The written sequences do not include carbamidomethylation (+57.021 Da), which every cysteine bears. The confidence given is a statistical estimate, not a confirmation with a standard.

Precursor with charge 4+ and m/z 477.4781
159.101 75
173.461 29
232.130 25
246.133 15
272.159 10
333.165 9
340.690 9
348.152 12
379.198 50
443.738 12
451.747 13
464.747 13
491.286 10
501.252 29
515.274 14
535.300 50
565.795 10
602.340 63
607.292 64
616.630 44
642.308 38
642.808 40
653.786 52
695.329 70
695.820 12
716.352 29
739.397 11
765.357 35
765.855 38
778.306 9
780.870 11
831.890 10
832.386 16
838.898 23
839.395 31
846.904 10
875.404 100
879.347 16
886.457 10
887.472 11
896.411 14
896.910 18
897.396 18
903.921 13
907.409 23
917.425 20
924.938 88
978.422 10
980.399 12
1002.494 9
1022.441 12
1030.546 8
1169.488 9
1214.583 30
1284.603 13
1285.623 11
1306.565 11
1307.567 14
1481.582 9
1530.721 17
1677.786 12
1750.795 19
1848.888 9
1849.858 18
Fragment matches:
| m/z | ion |
|---|---|
| 159.101 | z1 +R |
| 246.133 | z2 +S |
| 333.165 | z3 +S |
| 602.340 | z6 +LVG |
| 739.397 | z7 +H |
| 886.457 | z8 +F |
| 443.738 | z8++ |
| 501.252 | z9++ +D |
| 607.292 | z11++ +DP |
| 765.357 | z13++ +RC |
| 838.898 | z14++ +F |
| 896.411 | z15++ +D |
| 232.130 | c2 +VD |
| 379.198 | c3 +F |
| 535.300 | c4 +R |
| 695.329 | c5 +C |
| 907.409 | c7 +DP |
| 1022.441 | c8 +D |
| 1306.565 | c10 +FH |
| 653.786 | c10++ |
| 831.890 | c14++ |
| 875.404 | c15++ +S |
| 887.472 | z8+H |
| 1214.583 | z11+H |
| 1530.721 | z13+H |
| 1677.786 | z14+H |
| 765.855 | z13++ isotope |
| 832.386 | c14++ isotope |
| 839.395 | z14++ isotope |
| 896.910 | z15++ isotope |
| 1307.567 | c10 isotope |
Best match: VDFRCDPDFHLVGSSR
Assignment confidence: 99%
PTMs: only the fixed ones; Formula: C82H123N25O26S; Calculated monoisotopic mass: 1905.8792 Da; Precursor mass error: +2.2 ppm; Intensity explained: 62%; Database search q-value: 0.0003; Order not shown by the fragments: D6-P7, L11-G13

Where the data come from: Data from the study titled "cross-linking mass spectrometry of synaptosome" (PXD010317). Source organism: Mus musculus. Sample conditions: run type: fraction series; strain: C57BL/6; material: cerebellum; extract: synaptosome fraction; treatment: DSSO cross-linking; fraction: SCX fraction 19. The protease here was trypsin. MS/MS on LTQ Orbitrap Elite, fragmentation by ETD.